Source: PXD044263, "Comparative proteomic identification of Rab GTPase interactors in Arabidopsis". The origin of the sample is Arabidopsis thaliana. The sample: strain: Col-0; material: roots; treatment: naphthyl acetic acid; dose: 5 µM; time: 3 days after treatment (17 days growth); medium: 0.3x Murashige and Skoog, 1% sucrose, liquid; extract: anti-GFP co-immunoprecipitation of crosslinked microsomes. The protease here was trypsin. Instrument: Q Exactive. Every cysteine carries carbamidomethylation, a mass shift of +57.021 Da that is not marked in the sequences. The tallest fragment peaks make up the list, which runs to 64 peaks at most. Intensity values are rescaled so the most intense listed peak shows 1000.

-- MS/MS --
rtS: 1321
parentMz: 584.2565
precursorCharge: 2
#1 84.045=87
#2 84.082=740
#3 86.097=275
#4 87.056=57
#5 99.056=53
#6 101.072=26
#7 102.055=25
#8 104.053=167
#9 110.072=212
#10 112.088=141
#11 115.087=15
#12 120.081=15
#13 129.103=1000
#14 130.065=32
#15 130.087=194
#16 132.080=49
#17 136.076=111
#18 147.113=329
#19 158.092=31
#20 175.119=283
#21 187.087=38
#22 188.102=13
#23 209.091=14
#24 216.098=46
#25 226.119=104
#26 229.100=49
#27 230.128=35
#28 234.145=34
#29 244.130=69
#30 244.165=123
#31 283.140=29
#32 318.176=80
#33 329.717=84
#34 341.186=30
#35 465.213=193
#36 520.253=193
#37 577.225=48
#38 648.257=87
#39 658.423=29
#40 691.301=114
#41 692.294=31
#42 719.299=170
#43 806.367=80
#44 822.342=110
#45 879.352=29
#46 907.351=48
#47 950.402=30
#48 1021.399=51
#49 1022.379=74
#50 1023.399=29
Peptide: RMECAAMGNK
Confidence: 99%
Mods: only the fixed ones; Chemical formula: C44H78N16O15S3; Theoretical neutral mass: 1166.4995 Da; Precursor error: -0.9 ppm; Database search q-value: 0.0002; Precursor neutral mass: 1166.498 Da; Stretches of unproven order: R1-C4
Ions assigned:
147.113	y1
318.176	y3
520.253	y5
577.225	b4
648.257	b5
719.299	b6
907.351	b8
1021.399	b9
129.103	y1-H2O
130.087	y1-NH3
244.130	y2-NH3
691.301	a6
84.045	imm. E-H2O
84.082	imm. K-NH3
87.056	imm. N
102.055	imm. E
104.053	imm. M
112.088	imm. R-NH3